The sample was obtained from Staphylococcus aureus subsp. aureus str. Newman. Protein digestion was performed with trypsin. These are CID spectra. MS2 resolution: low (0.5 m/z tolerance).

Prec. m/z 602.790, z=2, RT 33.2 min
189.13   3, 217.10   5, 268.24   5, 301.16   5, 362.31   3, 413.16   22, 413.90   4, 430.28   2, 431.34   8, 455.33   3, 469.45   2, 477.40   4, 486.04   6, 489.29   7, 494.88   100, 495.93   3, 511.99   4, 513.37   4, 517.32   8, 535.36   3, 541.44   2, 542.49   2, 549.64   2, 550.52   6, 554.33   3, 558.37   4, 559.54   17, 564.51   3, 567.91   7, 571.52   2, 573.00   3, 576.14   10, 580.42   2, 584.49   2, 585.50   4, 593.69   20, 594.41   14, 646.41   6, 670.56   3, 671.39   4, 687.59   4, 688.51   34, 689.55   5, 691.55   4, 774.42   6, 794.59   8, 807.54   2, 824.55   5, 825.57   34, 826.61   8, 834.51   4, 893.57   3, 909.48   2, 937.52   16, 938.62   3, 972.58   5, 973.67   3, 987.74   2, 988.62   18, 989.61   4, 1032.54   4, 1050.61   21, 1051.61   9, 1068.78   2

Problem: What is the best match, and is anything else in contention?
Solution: SEYHEQYLK(+8) 99%

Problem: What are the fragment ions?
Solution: 494.88 is y7²⁺, 688.51 is y5, 825.57 is y6, 413.16 is y6²⁺, 1050.61 is b8, 593.69 is parent-H2O²⁺, 988.62 is y7, 559.54 is y4 or y8²⁺, 937.52 is b7, 1051.61 is b8+i, 517.32 is b4, 826.61 is y6+i, 431.34 is y3, 489.29 is a4, 774.42 is b6, 646.41 is b5, 689.55 is y5+i, 268.24 is y2, 1032.54 is b8-H2O, 989.61 is y7+i, 671.39 is y5-NH3, 189.13 is a2, 362.31 is b3-H2O, 938.62 is b7+i, 670.56 is y5-H2O, 542.49 is y4-NH3, 909.48 is a7, 807.54 is y6-H2O, 541.44 is y4-H2O

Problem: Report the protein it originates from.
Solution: 5-methyltetrahydropteroyltriglutamate--homocysteine methyltransferase (metE, A6QE38), residues 600 to 608.